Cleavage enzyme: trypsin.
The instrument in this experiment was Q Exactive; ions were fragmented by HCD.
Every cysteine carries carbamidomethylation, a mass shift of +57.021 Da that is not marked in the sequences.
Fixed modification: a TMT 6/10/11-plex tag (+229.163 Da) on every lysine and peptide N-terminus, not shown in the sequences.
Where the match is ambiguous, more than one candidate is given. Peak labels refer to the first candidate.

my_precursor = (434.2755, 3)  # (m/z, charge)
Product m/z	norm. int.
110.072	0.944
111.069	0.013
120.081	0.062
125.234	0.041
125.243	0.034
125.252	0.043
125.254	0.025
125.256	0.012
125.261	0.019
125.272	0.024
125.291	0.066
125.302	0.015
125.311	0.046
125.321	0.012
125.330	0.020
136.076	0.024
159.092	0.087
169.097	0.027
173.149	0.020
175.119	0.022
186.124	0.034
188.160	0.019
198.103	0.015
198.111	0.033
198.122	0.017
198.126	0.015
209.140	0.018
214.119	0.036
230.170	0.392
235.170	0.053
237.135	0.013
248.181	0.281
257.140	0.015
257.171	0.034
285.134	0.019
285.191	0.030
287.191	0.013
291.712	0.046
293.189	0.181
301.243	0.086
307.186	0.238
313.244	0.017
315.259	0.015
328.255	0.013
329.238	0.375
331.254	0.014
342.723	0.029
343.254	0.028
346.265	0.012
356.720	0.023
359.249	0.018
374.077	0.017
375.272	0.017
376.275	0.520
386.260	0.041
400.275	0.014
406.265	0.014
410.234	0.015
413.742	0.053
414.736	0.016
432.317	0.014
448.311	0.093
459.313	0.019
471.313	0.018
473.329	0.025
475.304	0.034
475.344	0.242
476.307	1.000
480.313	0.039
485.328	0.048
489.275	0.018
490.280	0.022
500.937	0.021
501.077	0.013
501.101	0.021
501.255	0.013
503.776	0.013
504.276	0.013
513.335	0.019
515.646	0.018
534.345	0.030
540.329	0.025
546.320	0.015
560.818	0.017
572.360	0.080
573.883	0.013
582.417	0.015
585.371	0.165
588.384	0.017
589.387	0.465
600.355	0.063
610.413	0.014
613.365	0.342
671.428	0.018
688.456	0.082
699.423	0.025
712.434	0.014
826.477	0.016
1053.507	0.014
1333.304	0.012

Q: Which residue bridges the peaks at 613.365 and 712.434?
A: The peaks are 99.069 apart, matching valine (V) with residue mass 99.068.

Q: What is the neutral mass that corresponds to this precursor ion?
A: 1299.805 Da [(m/z − 1.00728) × 3].

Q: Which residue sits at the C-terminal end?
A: Lysine, i.e. K.

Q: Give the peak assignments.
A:
- 376.275: y1+
- 475.344: y2+
- 589.387: y3+
- 688.456: y4+
- 329.238: b1+
- 476.307: b2+
- 613.365: b3+
- 307.186: b3++
- 712.434: b4+
- 356.720: b4++
- 826.477: b5+
- 413.742: b5++
- 359.249: y1-NH3+
- 572.360: y3-NH3+
- 671.428: y4-NH3+
- 301.243: a1+
- 448.311: a2+
- 585.371: a3+
- 186.124: VN-CO internal
- 209.140: HV-CO internal
- 214.119: VN internal
- 237.135: HV internal
- 257.140: FH-CO internal
- 285.134: FH internal
- 110.072: imm(H)
- 120.081: imm(F)
- 230.170: whole tag

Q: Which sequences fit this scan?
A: VFHVNVK
Assignment confidence: 99%
Alternative assignments: none